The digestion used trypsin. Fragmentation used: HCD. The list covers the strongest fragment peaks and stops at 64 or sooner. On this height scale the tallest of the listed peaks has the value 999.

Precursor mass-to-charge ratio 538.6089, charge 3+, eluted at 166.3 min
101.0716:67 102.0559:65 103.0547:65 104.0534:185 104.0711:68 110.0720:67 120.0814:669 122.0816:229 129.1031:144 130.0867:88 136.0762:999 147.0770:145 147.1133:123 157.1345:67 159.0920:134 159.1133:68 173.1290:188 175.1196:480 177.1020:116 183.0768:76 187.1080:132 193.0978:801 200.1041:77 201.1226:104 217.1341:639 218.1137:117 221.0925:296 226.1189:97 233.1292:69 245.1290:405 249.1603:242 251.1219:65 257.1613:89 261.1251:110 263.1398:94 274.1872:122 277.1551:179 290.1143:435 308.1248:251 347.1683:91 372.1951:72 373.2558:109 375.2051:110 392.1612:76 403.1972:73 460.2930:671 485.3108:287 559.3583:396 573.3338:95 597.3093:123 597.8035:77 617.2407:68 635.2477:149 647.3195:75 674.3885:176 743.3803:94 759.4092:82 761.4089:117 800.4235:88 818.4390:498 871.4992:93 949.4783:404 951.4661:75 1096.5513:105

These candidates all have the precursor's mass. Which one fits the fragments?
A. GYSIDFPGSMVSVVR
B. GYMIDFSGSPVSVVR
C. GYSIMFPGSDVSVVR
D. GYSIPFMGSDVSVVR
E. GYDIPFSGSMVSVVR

Answer: D

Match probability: 99%
Ion assignments: [(104.05, "immonium M"), (120.08, "immonium F"), (136.08, "immonium Y"), (159.11, "internal-VS-CO"), (173.13, "internal-SI-CO"), (175.12, "y1"), (187.11, "internal-VS"), (193.10, "a2"), (201.12, "internal-SI"), (217.13, "internal-PF-CO"), (221.09, "b2"), (245.13, "internal-PF"), (257.16, "y2-NH3"), (274.19, "y2"), (290.11, "b3-H2O"), (308.12, "b3"), (373.26, "y3"), (403.20, "b4-H2O"), (460.29, "y4"), (559.36, "y5"), (597.31, "y11++"), (635.25, "internal-PFMGSD"), (647.32, "b6-H2O"), (674.39, "y6"), (761.41, "y7"), (800.42, "y8-H2O"), (818.44, "y8"), (949.48, "y9"), (1096.55, "y10")]